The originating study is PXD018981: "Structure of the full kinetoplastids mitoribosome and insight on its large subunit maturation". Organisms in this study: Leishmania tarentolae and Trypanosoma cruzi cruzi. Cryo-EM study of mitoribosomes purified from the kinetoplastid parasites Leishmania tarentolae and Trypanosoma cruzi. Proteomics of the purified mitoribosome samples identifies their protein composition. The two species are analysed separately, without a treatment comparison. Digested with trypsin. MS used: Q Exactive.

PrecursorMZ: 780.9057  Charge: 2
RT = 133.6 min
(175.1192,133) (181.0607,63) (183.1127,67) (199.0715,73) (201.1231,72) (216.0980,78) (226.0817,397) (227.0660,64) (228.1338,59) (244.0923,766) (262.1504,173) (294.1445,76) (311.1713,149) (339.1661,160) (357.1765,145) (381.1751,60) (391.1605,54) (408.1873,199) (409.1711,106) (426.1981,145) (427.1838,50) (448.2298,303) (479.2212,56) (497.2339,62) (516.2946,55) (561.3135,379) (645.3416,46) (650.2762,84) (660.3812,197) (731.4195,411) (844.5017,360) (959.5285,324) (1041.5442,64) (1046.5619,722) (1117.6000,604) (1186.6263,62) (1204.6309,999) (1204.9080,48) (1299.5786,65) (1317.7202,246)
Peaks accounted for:
* 175.1192 = y1
* 262.1504 = y2
* 448.2298 = y3
* 561.3135 = y4
* 660.3812 = y5
* 731.4195 = y6
* 844.5017 = y7
* 959.5285 = y8
* 1046.5619 = y9
* 1117.6000 = y10
* 1204.6309 = y11
* 1317.7202 = y12
* 244.0923 = b2
* 357.1765 = b3
* 1186.6263 = y11-H2O
* 226.0817 = b2-H2O
* 227.0660 = b2-NH3
* 339.1661 = b3-H2O
* 426.1981 = b4-H2O
* 427.1838 = b4-NH3
* 497.2339 = b5-H2O
* 216.0980 = a2
* 183.1127 = internal LS-H2O
* 201.1231 = internal LS
* 228.1338 = internal NL
Best candidate: ENLSASDLAVLWSR
Confidence: 0.99
Alternatives: none
PTMs: none; Molecular formula: C68H109N19O23; Calculated mass: 1559.7944 Da; Matched intensity: 85%; Bonds covered: 12 of 13; Precursor neutral mass: 1559.797 Da; Residues whose order the peaks leave open: E1-N2